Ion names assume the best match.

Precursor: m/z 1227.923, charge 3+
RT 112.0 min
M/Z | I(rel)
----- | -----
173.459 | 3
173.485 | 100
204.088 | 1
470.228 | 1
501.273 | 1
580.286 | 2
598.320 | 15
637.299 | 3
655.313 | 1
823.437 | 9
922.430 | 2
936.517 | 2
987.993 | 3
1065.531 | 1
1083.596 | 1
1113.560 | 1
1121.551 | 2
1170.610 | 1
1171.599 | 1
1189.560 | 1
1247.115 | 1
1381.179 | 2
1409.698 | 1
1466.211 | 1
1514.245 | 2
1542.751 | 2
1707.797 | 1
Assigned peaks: 501.273 is y4+ | 598.320 is y5+ | 823.437 is y7+ | 936.517 is y8+ | 1083.596 is y9+ | 1170.610 is y10+ | 987.993 is y18++ | 1121.551 is y21++ | 1247.115 is y24++ | 1514.245 is y30++ | 1542.751 is y31++ | 655.313 is b8+ | 922.430 is b11+ | 1189.560 is b14+ | 1707.797 is b20+ | 580.286 is b7-H2O+ | 637.299 is b8-H2O+
Putative peptide: TGDAGPVGPP[+15.9949]GPP[+15.9949]GPPGPP[+15.9949]GPPSGGFDFSFLPQPPQEK, 35%; else another sequence or form, 65%
Precursor neutral mass: 3680.747 Da

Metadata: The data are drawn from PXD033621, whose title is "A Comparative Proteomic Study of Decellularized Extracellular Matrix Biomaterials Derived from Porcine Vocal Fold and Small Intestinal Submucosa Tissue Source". The sample material stems from Sus scrofa. Recorded for this sample: material: vocal fold; treatment: decellularized. Digestion enzyme: trypsin. What were the spectra measured on? Orbitrap Fusion.